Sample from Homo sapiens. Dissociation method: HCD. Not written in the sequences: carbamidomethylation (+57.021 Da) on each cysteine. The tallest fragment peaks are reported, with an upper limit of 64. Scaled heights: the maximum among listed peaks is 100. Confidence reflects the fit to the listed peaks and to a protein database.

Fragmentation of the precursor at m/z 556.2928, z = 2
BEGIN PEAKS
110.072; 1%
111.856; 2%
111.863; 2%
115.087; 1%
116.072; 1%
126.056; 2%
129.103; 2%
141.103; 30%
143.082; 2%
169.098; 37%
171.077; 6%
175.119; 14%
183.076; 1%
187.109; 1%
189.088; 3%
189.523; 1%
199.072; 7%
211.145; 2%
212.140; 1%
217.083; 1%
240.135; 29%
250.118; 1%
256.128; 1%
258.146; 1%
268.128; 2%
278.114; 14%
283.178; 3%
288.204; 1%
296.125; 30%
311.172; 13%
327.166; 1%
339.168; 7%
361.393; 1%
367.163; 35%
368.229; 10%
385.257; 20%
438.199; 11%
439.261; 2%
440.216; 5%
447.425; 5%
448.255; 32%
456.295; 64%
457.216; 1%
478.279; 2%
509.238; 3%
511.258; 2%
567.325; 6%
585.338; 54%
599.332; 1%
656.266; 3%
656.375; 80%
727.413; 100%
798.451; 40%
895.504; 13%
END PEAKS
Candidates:
* ESPAAAEAPLR (firm)
Modified residues: none | Molecular formula: C47H78N14O17 | Share of listed intensity explained: 91% | Organism: Homo sapiens | Measured neutral mass: 1110.571 Da
What each peak is: int. AA-CO 115.09; int. PA-CO 141.10; int. AA 143.08; int. PA 169.10; y1 175.12; a2 189.09; b2-H2O 199.07; int. PL 211.15; b2 217.08; int. PAA 240.14; int. SPA 256.13; y2 288.20; b3-H2O 296.13; int. PAAA 311.17; int. SPAA 327.17; b4-H2O 367.16; y3-NH3 368.23; y3 385.26; b5-H2O 438.20; int. PAAAE 440.22; y9²⁺ 448.26; y4 456.30; b6-H2O 509.24; y5-H2O 567.33; y5 585.34; y6 656.38; y7 727.41; y8 798.45; y9 895.50